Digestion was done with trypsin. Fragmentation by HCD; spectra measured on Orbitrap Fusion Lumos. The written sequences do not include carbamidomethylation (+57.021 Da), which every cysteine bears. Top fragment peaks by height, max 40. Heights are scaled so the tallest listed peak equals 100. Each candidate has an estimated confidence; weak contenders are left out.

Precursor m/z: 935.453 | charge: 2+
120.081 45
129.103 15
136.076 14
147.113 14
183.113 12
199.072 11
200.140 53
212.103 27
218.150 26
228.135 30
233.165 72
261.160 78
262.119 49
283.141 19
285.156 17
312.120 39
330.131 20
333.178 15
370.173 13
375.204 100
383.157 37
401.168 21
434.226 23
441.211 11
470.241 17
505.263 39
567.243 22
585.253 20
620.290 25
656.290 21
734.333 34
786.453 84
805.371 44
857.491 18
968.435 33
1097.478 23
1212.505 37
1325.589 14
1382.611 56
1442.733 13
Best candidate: IFNIGLDEYANDATDAK
Conf.: 99%
Monoisotopic mass: 1868.8792 Da | Intensity explained: 68%
Labelled peaks: 120.08 immonium F; 129.10 y1-H2O; 136.08 immonium Y; 147.11 y1; 200.14 y2-H2O; 218.15 y2; 228.14 int NI; 233.17 a2; 261.16 b2; 262.12 int FN; 285.16 int NIG; 333.18 y3; 375.20 b3; 434.23 y4; 505.26 y5; 620.29 y6; 734.33 y7; 805.37 y8; 968.44 y9; 1097.48 y10; 1212.51 y11; 1325.59 y12; 1382.61 y13